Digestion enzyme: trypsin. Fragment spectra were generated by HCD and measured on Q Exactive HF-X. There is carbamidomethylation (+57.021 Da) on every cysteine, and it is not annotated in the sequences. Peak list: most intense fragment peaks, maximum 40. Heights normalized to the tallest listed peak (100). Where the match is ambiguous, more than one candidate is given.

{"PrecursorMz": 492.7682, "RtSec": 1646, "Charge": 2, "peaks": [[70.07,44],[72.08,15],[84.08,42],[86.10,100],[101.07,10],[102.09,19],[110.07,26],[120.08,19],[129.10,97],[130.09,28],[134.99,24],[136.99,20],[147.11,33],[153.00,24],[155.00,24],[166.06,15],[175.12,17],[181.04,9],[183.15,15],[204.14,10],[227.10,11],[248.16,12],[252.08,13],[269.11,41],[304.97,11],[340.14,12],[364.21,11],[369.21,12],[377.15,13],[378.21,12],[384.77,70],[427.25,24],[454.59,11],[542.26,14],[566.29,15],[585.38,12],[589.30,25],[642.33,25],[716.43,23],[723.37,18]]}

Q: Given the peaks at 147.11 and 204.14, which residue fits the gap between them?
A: For a gap of 57.03, the match is glycine (G), with residue mass 57.02.

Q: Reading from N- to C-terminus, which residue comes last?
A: K, lysine.

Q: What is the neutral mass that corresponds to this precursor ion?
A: 983.522 Da, obtained as 2 × (m/z − 1.00728).

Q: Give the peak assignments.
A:
mz,ion
147.11,y1 +K
204.14,y2 +G
716.43,y7
427.25,y8 2+ +H
269.11,b2 +MH
340.14,b3 +A
129.10,y1-H2O
130.09,y1-NH3
84.08,immonium K-NH3
86.10,immonium L/I
101.07,immonium Q
110.07,immonium H

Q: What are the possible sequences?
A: MHALSIQGK (prob. 99%)

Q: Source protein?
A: BolA protein (BolA, D8LTH4), residues 135 to 143.